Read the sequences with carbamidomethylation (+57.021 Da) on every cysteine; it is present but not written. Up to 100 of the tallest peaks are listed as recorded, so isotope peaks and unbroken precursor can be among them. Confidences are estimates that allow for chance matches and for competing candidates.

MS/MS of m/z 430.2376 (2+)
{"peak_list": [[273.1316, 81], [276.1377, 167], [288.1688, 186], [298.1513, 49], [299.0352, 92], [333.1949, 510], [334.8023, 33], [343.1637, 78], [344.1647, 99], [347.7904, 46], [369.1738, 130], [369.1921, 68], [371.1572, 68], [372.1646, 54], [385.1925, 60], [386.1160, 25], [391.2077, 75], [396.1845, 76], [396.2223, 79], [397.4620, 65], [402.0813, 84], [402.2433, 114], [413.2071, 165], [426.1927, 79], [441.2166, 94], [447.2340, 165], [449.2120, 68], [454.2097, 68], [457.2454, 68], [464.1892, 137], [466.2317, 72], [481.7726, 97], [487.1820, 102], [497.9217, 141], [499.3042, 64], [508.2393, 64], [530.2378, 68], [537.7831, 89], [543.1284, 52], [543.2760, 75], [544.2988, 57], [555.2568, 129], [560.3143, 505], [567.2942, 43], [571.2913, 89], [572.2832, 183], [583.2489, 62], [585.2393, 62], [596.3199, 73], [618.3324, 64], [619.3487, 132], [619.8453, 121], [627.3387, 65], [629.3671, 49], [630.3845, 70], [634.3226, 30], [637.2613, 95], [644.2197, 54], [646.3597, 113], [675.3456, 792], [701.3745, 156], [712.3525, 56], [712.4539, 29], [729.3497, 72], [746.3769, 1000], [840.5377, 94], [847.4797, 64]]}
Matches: {"LADLNWK": 0.99}
Monoisotopic mass: 858.4600 Da
Precursor error: +0.8 ppm
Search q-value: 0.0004
Protein: UPF0246 protein Fjoh_4905 (Fjoh_4905, A5FA67)
Location: 56-62
Organism: Flavobacterium johnsoniae
Stretches of unproven order: W6-K7
Annotated peaks: 746.38 (y6), 675.35 (y5), 333.19 (y2), 560.31 (y4), 447.23 (y3), 729.35 (y6-NH3)

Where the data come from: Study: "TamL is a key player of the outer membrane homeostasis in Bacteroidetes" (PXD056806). The sample was obtained from Flavobacterium johnsoniae. Sample details: medium: CYE medium. Digest: trypsin. MS/MS acquired on timsTOF Pro.